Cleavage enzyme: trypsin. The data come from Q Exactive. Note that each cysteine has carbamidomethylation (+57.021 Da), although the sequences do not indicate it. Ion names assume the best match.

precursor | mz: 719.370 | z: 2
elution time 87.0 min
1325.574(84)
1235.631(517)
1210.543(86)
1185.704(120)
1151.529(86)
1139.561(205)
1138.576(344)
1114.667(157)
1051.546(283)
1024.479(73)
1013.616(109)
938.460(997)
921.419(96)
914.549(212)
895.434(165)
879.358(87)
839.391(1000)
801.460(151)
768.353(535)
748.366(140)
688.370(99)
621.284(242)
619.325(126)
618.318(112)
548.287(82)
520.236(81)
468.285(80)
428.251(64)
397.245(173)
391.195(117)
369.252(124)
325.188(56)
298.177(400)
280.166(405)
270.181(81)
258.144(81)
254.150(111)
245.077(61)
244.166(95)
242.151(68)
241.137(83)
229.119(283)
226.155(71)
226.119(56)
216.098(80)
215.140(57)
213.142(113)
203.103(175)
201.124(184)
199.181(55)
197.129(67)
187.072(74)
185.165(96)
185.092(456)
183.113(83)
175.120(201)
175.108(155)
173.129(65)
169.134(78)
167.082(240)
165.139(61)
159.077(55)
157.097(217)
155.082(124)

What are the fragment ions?
175.120	y1
391.195	y3
520.236	y4
621.284	y5
768.353	y6
839.391	y7
938.460	y8
1051.546	y9
1138.576	y10
1235.631	y11
618.318	y11++
203.103	b2
185.092	b2-H2O
175.108	a2
173.129	int. SI-CO
183.113	int. SI-H2O
201.124	int. SI
280.166	int. PSI-H2O
298.177	int. PSI
397.245	int. PSIV
468.285	int. PSIVA

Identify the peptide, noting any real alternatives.
TTPSIVAFTESER
Assignment confidence: 99%
Alternatives: none close

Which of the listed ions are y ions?
y1, y3, y4, y5, y6, y7, y8, y9, y10 and y11.

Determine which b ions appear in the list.
b2.

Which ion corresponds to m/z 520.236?
For m/z 520.236, the assignment is y4: the last 4 residues (ESER), charge 1+.